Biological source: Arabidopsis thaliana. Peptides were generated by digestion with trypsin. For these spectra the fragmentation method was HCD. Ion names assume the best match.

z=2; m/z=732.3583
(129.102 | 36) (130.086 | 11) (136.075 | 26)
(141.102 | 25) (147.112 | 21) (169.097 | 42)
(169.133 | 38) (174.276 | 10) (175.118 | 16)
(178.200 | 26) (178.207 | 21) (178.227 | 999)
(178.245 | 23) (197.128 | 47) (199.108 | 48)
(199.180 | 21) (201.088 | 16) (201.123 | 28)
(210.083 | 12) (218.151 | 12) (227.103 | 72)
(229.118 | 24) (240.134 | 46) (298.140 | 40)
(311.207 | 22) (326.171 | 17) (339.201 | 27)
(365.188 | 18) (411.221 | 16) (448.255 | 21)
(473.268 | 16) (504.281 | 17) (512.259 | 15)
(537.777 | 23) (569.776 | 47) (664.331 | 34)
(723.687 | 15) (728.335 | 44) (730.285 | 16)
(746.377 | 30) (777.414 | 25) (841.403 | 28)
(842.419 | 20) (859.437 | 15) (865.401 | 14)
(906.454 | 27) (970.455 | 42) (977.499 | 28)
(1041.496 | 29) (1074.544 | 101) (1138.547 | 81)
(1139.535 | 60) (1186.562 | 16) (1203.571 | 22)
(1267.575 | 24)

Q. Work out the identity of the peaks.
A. y1 147.112 | y2 218.151 | y3 365.188 | y4 512.259 | y6 728.335 | y7 841.403 | y8 970.455 | y9 1041.496 | y10 1138.547 | y10++ 569.776 | y11 1267.575 | b2 197.128 | b3 326.171 | y1-H2O 129.102 | y1-NH3 130.086 | y2-NH3 201.123 | y4-CH4SO 448.255 | y6-CH4SO 664.331 | y7-CH4SO 777.414 | y8-CH4SO 906.454 | y9-CH4SO 977.499 | y10-CH4SO 1074.544 | y10-CH4SO++ 537.777 | a2 169.133

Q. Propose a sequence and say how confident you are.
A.
* VPEPAELSEFM(ox)AK [99%]

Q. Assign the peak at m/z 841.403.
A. Assignment for m/z 841.403: y7, i.e. the last 7 residues (LSEFMAK), charge 1+.